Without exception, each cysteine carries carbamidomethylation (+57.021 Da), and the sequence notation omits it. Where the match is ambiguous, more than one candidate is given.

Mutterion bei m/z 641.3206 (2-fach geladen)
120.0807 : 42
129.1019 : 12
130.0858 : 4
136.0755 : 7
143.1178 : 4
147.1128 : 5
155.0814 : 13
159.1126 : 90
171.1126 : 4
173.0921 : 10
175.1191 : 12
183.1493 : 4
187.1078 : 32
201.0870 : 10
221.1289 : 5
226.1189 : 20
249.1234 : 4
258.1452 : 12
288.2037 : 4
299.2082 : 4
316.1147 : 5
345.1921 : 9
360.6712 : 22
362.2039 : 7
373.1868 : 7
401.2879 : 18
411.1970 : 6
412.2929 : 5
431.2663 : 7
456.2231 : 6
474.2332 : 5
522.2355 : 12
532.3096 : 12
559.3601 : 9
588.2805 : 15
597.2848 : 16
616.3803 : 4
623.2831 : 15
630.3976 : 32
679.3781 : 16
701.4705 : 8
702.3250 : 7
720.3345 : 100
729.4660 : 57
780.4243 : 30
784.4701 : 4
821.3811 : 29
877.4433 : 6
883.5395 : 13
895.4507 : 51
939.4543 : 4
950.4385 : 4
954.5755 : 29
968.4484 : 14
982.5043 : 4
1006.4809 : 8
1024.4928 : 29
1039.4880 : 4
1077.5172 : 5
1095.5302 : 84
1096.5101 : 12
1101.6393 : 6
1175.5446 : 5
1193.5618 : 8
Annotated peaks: 136.0755 is imm Y, 159.1126 is a2+, 175.1191 is y1+, 187.1078 is b2+, 258.1452 is b3+, 288.2037 is y2+, 316.1147 is AED internal, 401.2879 is y3+, 679.3781 is y5+, 780.4243 is y6+, 877.4433 is y7-H2O+, 895.4507 is y7+, 1006.4809 is y8-H2O+, 1024.4928 is y8+, 1077.5172 is y9-H2O+, 1095.5302 is y9+
Proposed peptide: SVAEDTYN(+0.98)ILR
Assignment confidence: near certain
Calculated monoisotopic mass: 1280.6248 Da
Error: +1.4 ppm
Bonds covered: 8 of 10
Protein's organism: Pisum sativum
Measured neutral mass: 1280.627 Da
Order not shown by the fragments: S1-V2, Y7-N8

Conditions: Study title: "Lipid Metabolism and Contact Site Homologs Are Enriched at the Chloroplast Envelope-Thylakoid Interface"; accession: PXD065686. The biological source of the sample is Lathyrus oleraceus. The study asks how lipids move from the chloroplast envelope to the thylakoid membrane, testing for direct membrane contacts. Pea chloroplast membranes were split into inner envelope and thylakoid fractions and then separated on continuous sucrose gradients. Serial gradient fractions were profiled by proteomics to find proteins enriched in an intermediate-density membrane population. Conditions of this sample: material: chloroplast membrane fraction; extract: sucrose gradient membrane fraction, in-gel tryptic digest. Digestion of the proteins employed trypsin. MS instrument: Orbitrap Eclipse.